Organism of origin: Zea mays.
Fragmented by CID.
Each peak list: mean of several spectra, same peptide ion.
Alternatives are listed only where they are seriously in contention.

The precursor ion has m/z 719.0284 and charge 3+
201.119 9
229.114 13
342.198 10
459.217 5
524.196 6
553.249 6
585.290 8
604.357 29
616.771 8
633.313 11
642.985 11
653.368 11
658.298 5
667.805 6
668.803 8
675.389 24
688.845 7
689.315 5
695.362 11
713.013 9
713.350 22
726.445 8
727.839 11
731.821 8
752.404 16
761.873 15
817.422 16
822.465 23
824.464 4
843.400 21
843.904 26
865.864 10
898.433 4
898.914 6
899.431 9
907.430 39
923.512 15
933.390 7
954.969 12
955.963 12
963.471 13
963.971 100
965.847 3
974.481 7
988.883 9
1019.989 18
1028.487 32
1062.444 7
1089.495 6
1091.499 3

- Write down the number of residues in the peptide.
  Its length is 19 residues.

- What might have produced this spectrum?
  VELQYFHEN[Deamidated]ATFATVVGTK
How sure: 99%
Could also be: none close

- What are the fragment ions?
    604.357 y6
  675.389 y7
  822.465 y8
  923.512 y9
  761.873 y14++
  843.400 y15++
  907.430 y16++
  963.971 y17++
  642.985 y17+++
  1028.487 y18++
  229.114 b2
  342.198 b3
  633.313 b5
  459.217 b7++
  616.771 b10++
  898.433 y16-H2O++
  898.914 y16-NH3++
  954.969 y17-H2O++
  1019.989 y18-NH3++
  899.431 b7-H2O
  658.298 b11-H2O++
  731.821 b12-H2O++
  201.119 a2
  713.013 precursor-H2O+++
  713.350 precursor-NH3+++
  843.904 y15++ M+1